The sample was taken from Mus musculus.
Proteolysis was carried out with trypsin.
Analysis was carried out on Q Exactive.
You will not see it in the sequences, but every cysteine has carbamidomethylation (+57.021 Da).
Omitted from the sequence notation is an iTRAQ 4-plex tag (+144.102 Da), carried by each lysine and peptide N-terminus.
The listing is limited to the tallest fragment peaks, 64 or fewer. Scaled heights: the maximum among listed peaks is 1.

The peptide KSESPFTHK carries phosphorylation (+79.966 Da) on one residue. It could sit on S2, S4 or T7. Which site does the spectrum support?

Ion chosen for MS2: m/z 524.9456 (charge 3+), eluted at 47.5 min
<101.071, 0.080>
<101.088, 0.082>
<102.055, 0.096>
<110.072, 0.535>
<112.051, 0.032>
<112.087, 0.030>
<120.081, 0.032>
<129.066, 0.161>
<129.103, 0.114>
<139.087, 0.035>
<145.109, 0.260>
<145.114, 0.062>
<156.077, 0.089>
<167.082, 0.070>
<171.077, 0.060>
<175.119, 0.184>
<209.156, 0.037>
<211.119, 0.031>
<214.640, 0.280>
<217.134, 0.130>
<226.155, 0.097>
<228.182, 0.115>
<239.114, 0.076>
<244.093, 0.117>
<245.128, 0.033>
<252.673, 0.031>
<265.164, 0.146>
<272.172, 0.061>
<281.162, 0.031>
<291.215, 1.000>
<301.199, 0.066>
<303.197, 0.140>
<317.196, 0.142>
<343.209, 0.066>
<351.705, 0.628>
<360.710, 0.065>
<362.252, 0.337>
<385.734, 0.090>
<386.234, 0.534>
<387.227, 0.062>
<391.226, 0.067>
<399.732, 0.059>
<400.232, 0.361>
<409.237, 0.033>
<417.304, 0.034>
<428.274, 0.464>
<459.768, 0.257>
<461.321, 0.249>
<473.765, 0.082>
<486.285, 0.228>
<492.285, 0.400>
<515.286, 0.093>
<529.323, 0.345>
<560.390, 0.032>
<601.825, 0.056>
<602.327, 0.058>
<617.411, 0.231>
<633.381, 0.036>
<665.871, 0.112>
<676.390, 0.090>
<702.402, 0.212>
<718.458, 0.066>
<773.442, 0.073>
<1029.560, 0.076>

Supporting ion data: b2++ at 252.673, b3++ at 317.196 and b3+ at 633.381. Fit: S4, not S2. Localization to S4 is in line with y3++ at 265.164, y3+ at 529.323 and y4+ at 676.390; localization to T7 is not. The modified site is S4, giving KSES[Phospho]PFTHK.

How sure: 99%
Peak labels: 102.055 E immonium | 110.072 H immonium | 120.081 F immonium | 145.109 cleaved tag | 209.156 b1++ | 211.119 int. TH-CO | 214.640 y2++ | 217.134 int. PF-CO | 239.114 int. TH | 245.128 int. PF | 252.673 b2++ | 265.164 y3++ | 291.215 y1+ | 317.196 b3++ | 351.705 b4-H3PO4++ | 387.227 y5++ | 400.232 b5-H3PO4++ | 417.304 b1+ | 428.274 y2+ | 473.765 b6-H3PO4++ | 492.285 precursor-H3PO4+++ | 529.323 y3+ | 633.381 b3+ | 676.390 y4+ | 702.402 b4-H3PO4+ | 773.442 y5+